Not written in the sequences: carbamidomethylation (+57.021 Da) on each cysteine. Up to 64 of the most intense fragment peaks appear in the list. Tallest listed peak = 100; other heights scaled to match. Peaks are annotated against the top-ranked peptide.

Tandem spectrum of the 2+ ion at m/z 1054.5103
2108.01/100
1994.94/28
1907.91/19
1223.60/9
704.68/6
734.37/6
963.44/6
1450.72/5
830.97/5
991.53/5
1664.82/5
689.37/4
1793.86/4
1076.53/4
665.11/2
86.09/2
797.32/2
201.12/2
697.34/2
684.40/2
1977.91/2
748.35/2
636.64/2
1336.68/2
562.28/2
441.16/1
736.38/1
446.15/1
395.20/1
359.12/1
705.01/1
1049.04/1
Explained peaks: 562.28 y5, 748.35 y7 +AD, 963.44 y9 +NT, 1076.53 y10 +I, 1223.60 y11 +F, 1336.68 y12 +I, 1450.72 y13 +N, 1664.82 y15 +DV, 1793.86 y16 +E, 1907.91 y17 +N, 1994.94 y18 +S, 1977.91 y18-NH3, 2108.01 p, 359.12 internal NED, 446.15 internal SNED
Best hit: ISNEDVNIFINTADKDGDK 99%
Mods: none | Precursor error: -0.4 ppm | Explained intensity: 80% | Bond coverage: 11 of 18 | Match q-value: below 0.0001 | Protein's organism: Cuniculiplasma divulgatum | Order not shown by the fragments: D5-V6, N11-T12, A13-D14, K15-K19

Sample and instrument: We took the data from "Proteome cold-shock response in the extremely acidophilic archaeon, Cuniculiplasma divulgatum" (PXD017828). Sample origin: Cuniculiplasma divulgatum. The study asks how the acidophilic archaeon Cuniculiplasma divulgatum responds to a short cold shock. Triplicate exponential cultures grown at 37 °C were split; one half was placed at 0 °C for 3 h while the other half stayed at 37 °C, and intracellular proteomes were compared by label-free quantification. Cells bead-beaten in ammonium bicarbonate with protease inhibitors; RapiGest denaturation, DTT/iodoacetamide, overnight trypsin digestion; glycophosphorylase B standard spiked; nanoACQUITY UPLC with SYNAPT G2-Si label-free quantification. Sample conditions: strain: S5 (JCM 30642T); material: cells; medium: modified DSMZ medium 88. Digest: trypsin.